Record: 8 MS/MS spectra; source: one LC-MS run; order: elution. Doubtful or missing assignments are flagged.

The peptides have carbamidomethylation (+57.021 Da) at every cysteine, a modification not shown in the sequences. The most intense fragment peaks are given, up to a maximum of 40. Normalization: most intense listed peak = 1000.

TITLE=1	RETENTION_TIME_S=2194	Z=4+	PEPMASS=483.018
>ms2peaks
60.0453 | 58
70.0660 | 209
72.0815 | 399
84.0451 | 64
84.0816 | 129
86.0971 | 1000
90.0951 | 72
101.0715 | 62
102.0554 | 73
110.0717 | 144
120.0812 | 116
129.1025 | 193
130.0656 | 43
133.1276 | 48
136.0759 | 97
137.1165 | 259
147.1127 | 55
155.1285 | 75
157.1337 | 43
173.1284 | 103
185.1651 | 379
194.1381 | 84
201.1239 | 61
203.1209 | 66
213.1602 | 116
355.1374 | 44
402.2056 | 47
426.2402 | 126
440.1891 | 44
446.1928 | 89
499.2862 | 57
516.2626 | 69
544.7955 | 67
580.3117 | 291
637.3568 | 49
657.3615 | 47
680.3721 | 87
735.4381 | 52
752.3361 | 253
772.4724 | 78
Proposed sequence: KGEIAASIATHMRPYRK
Estimated confidence: 90%
Runners-up: none close
Calculated mass: 1928.0414 Da; Intensity explained: 48%; Taxon: Homo sapiens; Observed mass: 1928.043 Da
Peak labels: 60.0453 is imm. S | 70.0660 is imm. P | 84.0451 is imm. E-H2O | 84.0816 is imm. K-NH3 | 86.0971 is imm. L/I | 102.0554 is imm. E | 110.0717 is imm. H | 129.1025 is y1-H2O | 136.0759 is imm. Y | 147.1127 is y1 | 499.2862 is b5 | 544.7955 is y8(2+) | 580.3117 is y9(2+) | 657.3615 is b7 | 680.3721 is y11(2+)

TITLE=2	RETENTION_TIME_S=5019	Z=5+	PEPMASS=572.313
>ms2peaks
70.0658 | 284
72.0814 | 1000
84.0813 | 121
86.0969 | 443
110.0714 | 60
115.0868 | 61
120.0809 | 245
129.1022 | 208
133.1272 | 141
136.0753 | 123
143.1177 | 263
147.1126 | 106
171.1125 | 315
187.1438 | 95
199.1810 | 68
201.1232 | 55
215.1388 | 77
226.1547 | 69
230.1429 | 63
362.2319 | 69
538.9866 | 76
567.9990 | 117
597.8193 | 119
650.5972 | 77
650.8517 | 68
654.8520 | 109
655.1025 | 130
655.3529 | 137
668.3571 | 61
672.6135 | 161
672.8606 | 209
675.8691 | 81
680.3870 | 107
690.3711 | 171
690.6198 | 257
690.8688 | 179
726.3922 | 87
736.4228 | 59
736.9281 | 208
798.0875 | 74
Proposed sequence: VAAPKHWM(ox)LDKLTGVFAPRPSTGPHK
Estimated confidence: 60%
Runners-up: anything else [40%]
Observed mass: 2856.529 Da
Peak labels: 70.0658 is imm. P | 72.0814 is imm. V | 84.0813 is imm. K-NH3 | 86.0969 is imm. L/I | 110.0714 is imm. H | 120.0809 is imm. F | 129.1022 is y1-H2O | 143.1177 is a2 | 147.1126 is y1 | 171.1125 is b2 | 187.1438 is LT-CO internal | 215.1388 is LT internal | 226.1547 is PK internal | 597.8193 is y11(2+) | 675.8691 is y13(2+) | 726.3922 is y14(2+)

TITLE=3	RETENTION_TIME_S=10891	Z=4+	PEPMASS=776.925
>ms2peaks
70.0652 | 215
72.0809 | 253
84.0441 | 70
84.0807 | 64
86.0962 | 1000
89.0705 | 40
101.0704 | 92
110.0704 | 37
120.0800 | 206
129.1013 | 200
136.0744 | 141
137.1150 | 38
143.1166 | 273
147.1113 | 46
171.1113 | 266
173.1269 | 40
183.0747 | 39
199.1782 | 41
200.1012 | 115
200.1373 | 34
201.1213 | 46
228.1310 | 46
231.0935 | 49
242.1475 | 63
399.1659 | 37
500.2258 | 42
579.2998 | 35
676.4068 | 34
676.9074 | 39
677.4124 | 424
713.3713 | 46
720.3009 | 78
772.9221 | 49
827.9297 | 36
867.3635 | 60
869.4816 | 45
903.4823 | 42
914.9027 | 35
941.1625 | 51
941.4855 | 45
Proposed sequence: LGINSLQELKQNIAKGWQDVTATSAYKK
Estimated confidence: 60%
Runners-up: anything else [40%]
Observed mass: 3103.671 Da
Peak labels: 72.0809 is imm. V | 84.0441 is imm. E-H2O | 84.0807 is imm. K-NH3 | 86.0962 is imm. L/I | 101.0704 is imm. Q | 129.1013 is y1-H2O | 136.0744 is imm. Y | 143.1166 is a2 | 147.1113 is y1 | 171.1113 is b2 | 173.1269 is SL-CO internal | 200.1373 is AK internal | 201.1213 is SL internal | 242.1475 is LQ internal | 869.4816 is y8 | 941.1625 is y25(3+)

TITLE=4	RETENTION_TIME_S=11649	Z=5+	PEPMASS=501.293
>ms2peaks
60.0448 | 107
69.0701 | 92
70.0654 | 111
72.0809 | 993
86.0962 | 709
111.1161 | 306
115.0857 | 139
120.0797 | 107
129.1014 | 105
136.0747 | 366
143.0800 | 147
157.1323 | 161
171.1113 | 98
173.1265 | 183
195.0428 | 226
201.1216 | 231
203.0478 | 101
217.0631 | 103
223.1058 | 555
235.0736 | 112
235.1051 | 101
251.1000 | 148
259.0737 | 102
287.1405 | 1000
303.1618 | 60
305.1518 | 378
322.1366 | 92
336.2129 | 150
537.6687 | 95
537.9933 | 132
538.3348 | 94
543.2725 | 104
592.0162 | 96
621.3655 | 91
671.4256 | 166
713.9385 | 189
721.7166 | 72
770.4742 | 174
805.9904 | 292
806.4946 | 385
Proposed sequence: AASLEAVSYAIDTLKAKVPIWKK
Estimated confidence: 90%
Runners-up: none close
Calculated mass: 2501.4257 Da; Intensity explained: 65%; Taxon: Homo sapiens; Observed mass: 2501.429 Da
Peak labels: 60.0448 is imm. S | 70.0654 is imm. P | 72.0809 is imm. V | 86.0962 is imm. L/I | 115.0857 is a2 | 129.1014 is y1-H2O | 136.0747 is imm. Y | 143.0800 is b2 | 171.1113 is AV internal | 173.1265 is SL-CO internal | 201.1216 is SL internal | 223.1058 is SY-CO internal | 235.1051 is YA internal | 251.1000 is SY internal | 322.1366 is SYA internal | 336.2129 is y5(2+) | 537.6687 is y14(3+) | 543.2725 is b6 | 592.0162 is y15(3+) | 671.4256 is y5 | 713.9385 is y12(2+) | 770.4742 is y13(2+) | 805.9904 is y14(2+) | 806.4946 is y14(2+) 13C

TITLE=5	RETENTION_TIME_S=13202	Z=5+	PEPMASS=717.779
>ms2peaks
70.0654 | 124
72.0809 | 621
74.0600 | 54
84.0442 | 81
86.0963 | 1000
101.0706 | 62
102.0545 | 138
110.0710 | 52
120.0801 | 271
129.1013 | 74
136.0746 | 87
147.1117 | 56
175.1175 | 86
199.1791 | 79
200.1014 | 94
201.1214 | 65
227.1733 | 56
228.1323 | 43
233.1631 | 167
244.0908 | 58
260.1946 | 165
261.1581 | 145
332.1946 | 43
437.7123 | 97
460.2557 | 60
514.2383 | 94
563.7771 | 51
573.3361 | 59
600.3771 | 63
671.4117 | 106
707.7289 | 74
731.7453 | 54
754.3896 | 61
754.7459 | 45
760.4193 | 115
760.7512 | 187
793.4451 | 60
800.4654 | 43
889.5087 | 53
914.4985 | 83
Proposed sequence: LFAQLAGDDM(ox)EVSATELMNILNKVVTRHPDLK
Estimated confidence: 70%
Runners-up: LFAQLAGDDMEVSATELM(ox)NILNKVVTRHPDLK [15%]
Taxon: Homo sapiens; Observed mass: 3583.859 Da
Peak labels, taking the likeliest candidate: 70.0654 is imm. P | 72.0809 is imm. V | 74.0600 is y1(2+) | 84.0442 is imm. E-H2O | 86.0963 is imm. L/I | 101.0706 is imm. Q | 102.0545 is imm. E | 110.0710 is imm. H | 120.0801 is imm. F | 129.1013 is y1-H2O | 147.1117 is y1 | 199.1791 is IL-CO internal | 200.1014 is AQ internal | 201.1214 is VT internal | 227.1733 is IL internal | 228.1323 is NI internal | 233.1631 is a2 | 244.0908 is AGD internal | 260.1946 is y2 | 261.1581 is b2 | 332.1946 is b3 | 460.2557 is b4 | 573.3361 is b5 | 707.7289 is y18(3+) | 760.4193 is y20(3+) | 760.7512 is y20(3+) 13C | 793.4451 is y21(3+) | 889.5087 is y15(2+)

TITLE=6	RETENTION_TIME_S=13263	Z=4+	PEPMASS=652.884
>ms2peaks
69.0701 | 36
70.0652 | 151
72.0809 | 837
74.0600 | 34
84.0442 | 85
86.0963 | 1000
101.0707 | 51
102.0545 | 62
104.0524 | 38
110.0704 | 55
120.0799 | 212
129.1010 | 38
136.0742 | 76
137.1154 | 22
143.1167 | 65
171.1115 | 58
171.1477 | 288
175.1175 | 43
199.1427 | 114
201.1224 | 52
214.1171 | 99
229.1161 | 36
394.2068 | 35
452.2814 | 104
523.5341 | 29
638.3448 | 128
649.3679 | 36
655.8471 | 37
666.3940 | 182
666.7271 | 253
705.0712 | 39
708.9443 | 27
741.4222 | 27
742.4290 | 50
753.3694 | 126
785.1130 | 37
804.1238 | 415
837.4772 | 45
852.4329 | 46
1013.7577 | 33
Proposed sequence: VVGQLDPQRLWSTYLRPLLVVR
Estimated confidence: 90%
Runners-up: none close
Calculated mass: 2607.5013 Da; Intensity explained: 75%; Taxon: Homo sapiens; Observed mass: 2607.507 Da
Peak labels: 70.0652 is imm. P | 72.0809 is imm. V | 74.0600 is imm. T | 84.0442 is imm. Q-NH3 | 86.0963 is imm. L/I | 101.0707 is imm. Q | 136.0742 is imm. Y | 171.1477 is a2 | 175.1175 is y1 | 199.1427 is b2 | 201.1224 is LD-CO internal | 229.1161 is LD internal | 638.3448 is b16(3+) | 666.3940 is y16(3+) | 666.7271 is y16(3+) 13C | 742.4290 is y18(3+) | 785.1130 is y19(3+) | 804.1238 is y20(3+)

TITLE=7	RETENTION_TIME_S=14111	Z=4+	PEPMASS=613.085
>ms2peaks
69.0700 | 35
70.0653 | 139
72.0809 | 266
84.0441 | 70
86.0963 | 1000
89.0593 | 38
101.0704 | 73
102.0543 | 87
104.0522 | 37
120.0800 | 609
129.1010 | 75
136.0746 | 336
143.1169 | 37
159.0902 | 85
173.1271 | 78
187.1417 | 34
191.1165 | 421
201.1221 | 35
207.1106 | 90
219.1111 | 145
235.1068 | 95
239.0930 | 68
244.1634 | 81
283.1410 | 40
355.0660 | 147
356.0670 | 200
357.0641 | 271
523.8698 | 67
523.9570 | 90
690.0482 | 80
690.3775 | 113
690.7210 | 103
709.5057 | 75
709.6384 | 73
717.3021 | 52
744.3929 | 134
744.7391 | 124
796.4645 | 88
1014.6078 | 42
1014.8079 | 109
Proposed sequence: AFYAELYHIISSNLEKIVNPK
Estimated confidence: 60%
Runners-up: anything else [40%]
Observed mass: 2448.311 Da
Peak labels: 70.0653 is imm. P | 72.0809 is imm. V | 84.0441 is imm. E-H2O | 86.0963 is imm. L/I | 102.0543 is imm. E | 120.0800 is imm. F | 129.1010 is y1-H2O | 136.0746 is imm. Y | 173.1271 is IS-CO internal | 191.1165 is a2 | 201.1221 is IS internal | 207.1106 is YA-CO internal | 219.1111 is b2 | 235.1068 is YA internal | 244.1634 is y2 | 690.0482 is y18(3+) | 690.3775 is y18(3+) 13C

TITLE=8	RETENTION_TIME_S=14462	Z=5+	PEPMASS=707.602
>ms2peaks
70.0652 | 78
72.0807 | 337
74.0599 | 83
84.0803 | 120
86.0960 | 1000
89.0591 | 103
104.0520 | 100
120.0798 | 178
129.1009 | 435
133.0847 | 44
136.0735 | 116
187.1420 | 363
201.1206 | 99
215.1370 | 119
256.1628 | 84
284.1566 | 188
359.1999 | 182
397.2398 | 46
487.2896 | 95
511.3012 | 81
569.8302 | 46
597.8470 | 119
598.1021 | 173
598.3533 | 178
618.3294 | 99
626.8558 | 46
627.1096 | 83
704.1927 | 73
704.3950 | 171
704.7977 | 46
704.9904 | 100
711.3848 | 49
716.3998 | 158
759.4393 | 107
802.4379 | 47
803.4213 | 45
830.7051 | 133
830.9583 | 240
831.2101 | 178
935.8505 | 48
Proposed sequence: TLFGRDLLDDLKSELTGKFEKLIVALMKPSR
Estimated confidence: 60%
Runners-up: anything else [40%]
Observed mass: 3532.974 Da
Peak labels: 70.0652 is imm. P | 72.0807 is imm. V | 74.0599 is a1 | 84.0803 is imm. K-NH3 | 86.0960 is imm. L/I | 104.0520 is imm. M | 120.0798 is imm. F | 187.1420 is a2 | 215.1370 is b2 | 359.1999 is y3 | 487.2896 is y4 | 511.3012 is y13(3+) | 618.3294 is y5 | 704.1927 is p-NH3(5+) | 704.3950 is p-NH3(5+) 13C | 716.3998 is y19(3+) | 802.4379 is y7 | 803.4213 is b7

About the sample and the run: In terms of species, the sample is from Homo sapiens. Sample conditions: strain: U2OS; material: cells; method: SILAC labelling, Q Exactive. The enzyme used for digestion was trypsin. The data were collected using HCD fragmentation.